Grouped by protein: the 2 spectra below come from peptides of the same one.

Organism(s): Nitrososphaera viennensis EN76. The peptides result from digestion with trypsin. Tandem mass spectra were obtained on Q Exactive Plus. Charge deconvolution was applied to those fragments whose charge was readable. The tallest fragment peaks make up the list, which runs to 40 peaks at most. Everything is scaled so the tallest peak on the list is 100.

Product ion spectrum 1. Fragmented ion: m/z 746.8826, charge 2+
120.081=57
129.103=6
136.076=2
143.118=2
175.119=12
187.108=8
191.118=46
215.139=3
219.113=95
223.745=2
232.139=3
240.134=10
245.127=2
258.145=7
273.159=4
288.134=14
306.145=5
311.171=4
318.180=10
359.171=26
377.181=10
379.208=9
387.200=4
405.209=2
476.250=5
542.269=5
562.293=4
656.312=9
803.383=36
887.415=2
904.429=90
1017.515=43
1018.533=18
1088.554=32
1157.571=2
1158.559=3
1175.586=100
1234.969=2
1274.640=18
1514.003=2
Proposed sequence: FAVSAITFNYFGR
Confidence: 0.99
Fragment ions:
- y(10), 1175.586
- b(2), 219.113
- y(7), 904.429
- imm F, 120.081
- a(2), 191.118
- y(8), 1017.515
- y(6), 803.383
- y(9), 1088.554
- y(11), 1274.640
- y(1), 175.119
- b(3), 318.180
- internal AVS-H2O, 240.134
- y(5), 656.312
- y(3), 379.208
- internal VS, 187.108
- internal AVS, 258.145
- b(5), 476.250
- y(4), 542.269
- b(4)-H2O, 387.200
- y(10)-NH3, 1158.559
- y(2), 232.139
- internal IT, 215.139
- y(10)-H2O, 1157.571
- imm Y, 136.076
- b(4), 405.209
- y(7)-NH3, 887.415

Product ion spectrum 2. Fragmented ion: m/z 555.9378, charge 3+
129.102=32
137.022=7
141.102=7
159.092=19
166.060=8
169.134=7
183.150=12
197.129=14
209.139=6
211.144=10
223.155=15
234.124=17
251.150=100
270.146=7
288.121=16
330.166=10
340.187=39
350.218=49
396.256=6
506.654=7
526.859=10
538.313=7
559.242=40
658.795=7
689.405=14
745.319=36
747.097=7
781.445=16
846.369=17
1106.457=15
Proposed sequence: LHVPIEMTWSC[Carbamidomethyl]HR
Confidence: 0.99
Fragment ions:
- b(2), 251.150
- b(3), 350.218
- y(4), 559.242
- internal PIE, 340.187
- y(5), 745.319
- imm W, 159.092
- y(6), 846.369
- y(8), 1106.457
- a(2), 223.155
- internal VP, 197.129
- b(6), 689.405
- internal PI-CO, 183.150
- internal PI, 211.144
- y(10)++, 658.795
- internal VP-CO, 169.134

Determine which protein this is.
7-cyano-7-deazaguanine synthase (queC2, A0A060HV57).

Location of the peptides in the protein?
FAVSAITFNYFGR (25-37), LHVPIEMTWSCHR (172-184).

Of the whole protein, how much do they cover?
12% of the sequence (26 out of 219 residues).